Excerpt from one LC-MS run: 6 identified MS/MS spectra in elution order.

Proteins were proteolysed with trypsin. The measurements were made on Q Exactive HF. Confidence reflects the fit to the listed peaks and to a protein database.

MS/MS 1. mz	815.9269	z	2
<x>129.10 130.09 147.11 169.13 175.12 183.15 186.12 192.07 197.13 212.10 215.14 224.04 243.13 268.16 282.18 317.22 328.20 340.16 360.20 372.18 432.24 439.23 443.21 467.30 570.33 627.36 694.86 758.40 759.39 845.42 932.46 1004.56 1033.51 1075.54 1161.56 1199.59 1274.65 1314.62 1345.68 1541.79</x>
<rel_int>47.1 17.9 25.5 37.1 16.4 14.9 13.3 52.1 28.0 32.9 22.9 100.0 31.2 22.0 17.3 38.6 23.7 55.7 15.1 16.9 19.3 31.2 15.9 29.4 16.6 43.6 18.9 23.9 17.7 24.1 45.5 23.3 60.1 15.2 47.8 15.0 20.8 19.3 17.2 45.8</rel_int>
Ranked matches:
#1 IEEALGDRAPFN(+0.98)GLK: almost certain
Calculated monoisotopic mass: 1629.8362 Da
Mass error: +1.8 ppm
Fragment ions: 147.11: y1; 317.22: y3; 432.24: y4; 1075.54: y10; 694.86: y13(2+); 759.39: y14(2+); 243.13: b2; 372.18: b3; 443.21: b4; 1199.59: b11; 1314.62: b12; 129.10: y1-H2O; 130.09: y1-NH3; 215.14: a2

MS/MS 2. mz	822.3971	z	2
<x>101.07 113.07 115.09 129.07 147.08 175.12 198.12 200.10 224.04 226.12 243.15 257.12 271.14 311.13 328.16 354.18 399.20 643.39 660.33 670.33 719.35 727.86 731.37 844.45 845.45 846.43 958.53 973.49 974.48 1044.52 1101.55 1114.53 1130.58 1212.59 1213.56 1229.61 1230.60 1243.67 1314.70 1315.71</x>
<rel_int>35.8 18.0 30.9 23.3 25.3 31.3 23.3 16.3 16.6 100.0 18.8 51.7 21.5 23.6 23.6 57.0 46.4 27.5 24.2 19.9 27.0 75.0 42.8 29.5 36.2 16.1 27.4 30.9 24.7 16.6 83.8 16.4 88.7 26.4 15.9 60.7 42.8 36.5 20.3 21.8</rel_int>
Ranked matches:
#1 GMPQQGAELAEELNR isolated at M+1: almost certain
Calculated monoisotopic mass: 1641.7781 Da
Fragment ions: 175.12: y1; 660.33: y5; 731.37: y6; 844.45: y7; 973.49: y8; 1044.52: y9; 1101.55: y10; 1229.61: y11; 727.86: y13(2+); 1212.59: y11-NH3; 670.33: y12-H2O(2+); 719.35: y13-NH3(2+); 257.12: int(QGA); 354.18: int(PQQ); 101.07: immonium Q; 845.45: y7 M+1

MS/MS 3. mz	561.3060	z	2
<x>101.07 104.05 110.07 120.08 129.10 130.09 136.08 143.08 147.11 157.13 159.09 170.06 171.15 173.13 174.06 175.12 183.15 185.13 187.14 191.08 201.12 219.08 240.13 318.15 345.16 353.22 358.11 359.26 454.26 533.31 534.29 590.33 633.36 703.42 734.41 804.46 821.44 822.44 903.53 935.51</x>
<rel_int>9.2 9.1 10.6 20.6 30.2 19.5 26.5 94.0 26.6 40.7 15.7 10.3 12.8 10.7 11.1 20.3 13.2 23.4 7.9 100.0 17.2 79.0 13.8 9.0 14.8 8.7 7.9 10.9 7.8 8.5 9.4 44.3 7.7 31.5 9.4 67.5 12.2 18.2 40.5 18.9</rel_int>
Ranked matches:
#1 SMVTLGC[+71.0371]LVK: highly likely
Fragment ions: 147.11: y1; 359.26: y3; 533.31: y4; 590.33: y5; 703.42: y6; 804.46: y7; 903.53: y8; 219.08: b2; 318.15: b3; 129.10: y1-H2O; 130.09: y1-NH3; 191.08: a2; 173.13: int(VT-CO); 201.12: int(VT); 345.16: int(LGC[+71.0371]); 104.05: immonium M

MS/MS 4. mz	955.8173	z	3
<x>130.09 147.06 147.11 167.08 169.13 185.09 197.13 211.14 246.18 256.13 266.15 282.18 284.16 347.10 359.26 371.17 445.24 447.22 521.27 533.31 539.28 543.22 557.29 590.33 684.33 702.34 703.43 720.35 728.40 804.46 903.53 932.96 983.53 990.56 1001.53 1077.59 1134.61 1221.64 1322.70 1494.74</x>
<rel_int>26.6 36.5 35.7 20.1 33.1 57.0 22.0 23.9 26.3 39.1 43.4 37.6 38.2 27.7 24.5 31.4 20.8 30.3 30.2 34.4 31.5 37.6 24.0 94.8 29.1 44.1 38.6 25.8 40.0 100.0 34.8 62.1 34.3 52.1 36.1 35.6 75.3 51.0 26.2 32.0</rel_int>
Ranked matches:
#1 TTPPSVYPLAPGC[+71.0371]GDTTGSSVTLGC[+71.0371]LVK isolated at M+2: highly likely
Fragment ions: 147.11: y1; 246.18: y2; 359.26: y3; 533.31: y4; 590.33: y5; 804.46: y7; 903.53: y8; 990.56: y9; 1077.59: y10; 1134.61: y11; 130.09: y1-NH3; 185.09: b2-H2O; 211.14: int(PL); 266.15: int(PSV-H2O); 282.18: int(PLA); 284.16: int(PSV); 347.10: int(C[+71.0371]GD); 445.24: int(YPLA); 447.22: int(PSVY)

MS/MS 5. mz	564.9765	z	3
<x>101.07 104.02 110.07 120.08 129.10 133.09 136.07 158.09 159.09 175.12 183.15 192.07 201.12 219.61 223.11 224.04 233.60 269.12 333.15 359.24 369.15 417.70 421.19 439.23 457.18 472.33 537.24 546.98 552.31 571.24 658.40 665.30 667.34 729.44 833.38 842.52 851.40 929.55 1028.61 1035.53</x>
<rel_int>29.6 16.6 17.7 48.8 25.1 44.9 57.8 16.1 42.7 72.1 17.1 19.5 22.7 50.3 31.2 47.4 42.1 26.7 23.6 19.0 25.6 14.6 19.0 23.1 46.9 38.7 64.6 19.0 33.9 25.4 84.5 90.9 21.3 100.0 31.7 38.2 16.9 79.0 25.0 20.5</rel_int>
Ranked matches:
#1 HGSSPAQVSLAWLIAR: almost certain
Calculated monoisotopic mass: 1691.9107 Da
Mass error: -1.8 ppm
Fragment ions: 175.12: y1; 359.24: y3; 472.33: y4; 658.40: y5; 729.44: y6; 842.52: y7; 929.55: y8; 1028.61: y9; 369.15: b4; 233.60: b5(2+); 537.24: b6; 269.12: b6(2+); 665.30: b7; 333.15: b7(2+); 851.40: b9; 1035.53: b11; 158.09: y1-NH3; 833.38: b9-H2O; 201.12: int(SL); 101.07: immonium Q; 110.07: immonium H; 159.09: immonium W

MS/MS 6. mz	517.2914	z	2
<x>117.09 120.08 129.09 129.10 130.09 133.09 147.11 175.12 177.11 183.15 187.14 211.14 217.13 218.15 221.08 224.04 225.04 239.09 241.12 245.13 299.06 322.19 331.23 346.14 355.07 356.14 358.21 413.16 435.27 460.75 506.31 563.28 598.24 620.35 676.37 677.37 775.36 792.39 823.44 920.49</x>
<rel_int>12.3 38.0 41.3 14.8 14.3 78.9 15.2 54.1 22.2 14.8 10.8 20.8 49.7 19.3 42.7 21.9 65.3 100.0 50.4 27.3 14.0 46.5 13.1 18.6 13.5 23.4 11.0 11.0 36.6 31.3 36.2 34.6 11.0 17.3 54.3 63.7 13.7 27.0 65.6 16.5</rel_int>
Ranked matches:
#1 LPFICELAK: highly likely
Fragment ions: 147.11: y1; 218.15: y2; 331.23: y3; 563.28: y5; 676.37: y6; 823.44: y7; 920.49: y8; 460.75: y8(2+); 211.14: b2; 358.21: b3; 129.10: y1-H2O; 130.09: y1-NH3; 183.15: a2; 346.14: int(ICE); 120.08: immonium F